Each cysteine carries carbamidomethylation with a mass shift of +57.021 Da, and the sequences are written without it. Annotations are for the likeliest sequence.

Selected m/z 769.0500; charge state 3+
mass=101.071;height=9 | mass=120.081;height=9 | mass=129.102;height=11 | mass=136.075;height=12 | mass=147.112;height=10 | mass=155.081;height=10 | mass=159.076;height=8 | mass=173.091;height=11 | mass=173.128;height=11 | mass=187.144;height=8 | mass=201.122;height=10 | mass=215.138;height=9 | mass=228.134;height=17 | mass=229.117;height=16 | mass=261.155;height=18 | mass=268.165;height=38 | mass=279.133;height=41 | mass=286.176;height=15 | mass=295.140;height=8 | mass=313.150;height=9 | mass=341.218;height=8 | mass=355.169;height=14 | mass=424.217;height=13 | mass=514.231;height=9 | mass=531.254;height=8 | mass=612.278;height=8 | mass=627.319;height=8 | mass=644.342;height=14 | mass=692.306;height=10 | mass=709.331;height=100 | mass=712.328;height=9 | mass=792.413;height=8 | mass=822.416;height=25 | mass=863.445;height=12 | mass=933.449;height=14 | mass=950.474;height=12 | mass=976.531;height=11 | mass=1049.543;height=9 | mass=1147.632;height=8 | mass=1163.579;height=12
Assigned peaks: immonium Q at 101.071, y1-18 at 129.102, immonium Y at 136.075, y1 at 147.112, b2-18 at 155.081, b2 at 173.091, TL-28 internal at 187.144, TL internal at 215.138, NI internal at 228.134, y2 at 261.155, b3-18 at 268.165, b3 at 286.176, NPT-18 internal at 295.140, NPT internal at 313.150, VQL internal at 341.218, y6(2+) at 355.169, y3 at 424.217, b5-17 at 514.231, b5 at 531.254, y5 at 612.278, b6-17 at 627.319, b6 at 644.342, y6-17 at 692.306, y6 at 709.331, y7 at 822.416, y8-17 at 933.449, y8 at 950.474, y9 at 1049.543, y10 at 1163.579
Likeliest peptide: ATLMNIADNPTNVQLPGMYNK
Match probability: 99%
Runners-up: none in contention
PTMs: none
Chemical formula: C99H161N27O32S2
Monoisotopic mass: 2304.1242 Da
Precursor error: +1.7 ppm
Backbone bonds with an ion: 13 of 20
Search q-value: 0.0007
Measured neutral mass: 2304.128 Da
Cleavage: one end was not made by the enzyme

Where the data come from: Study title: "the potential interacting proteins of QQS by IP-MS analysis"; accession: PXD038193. The sample was obtained from Arabidopsis thaliana. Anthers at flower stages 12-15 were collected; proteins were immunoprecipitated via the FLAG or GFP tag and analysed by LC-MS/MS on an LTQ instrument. Sample conditions: material: anthers; time: flower stage 12-15; genotype: QQS overexpression (35S:QQS-Flag); extract: anti-FLAG immunoprecipitation. The protein sample was treated with trypsin for digestion. The instrument was LTQ, and the fragmentation method was HCD.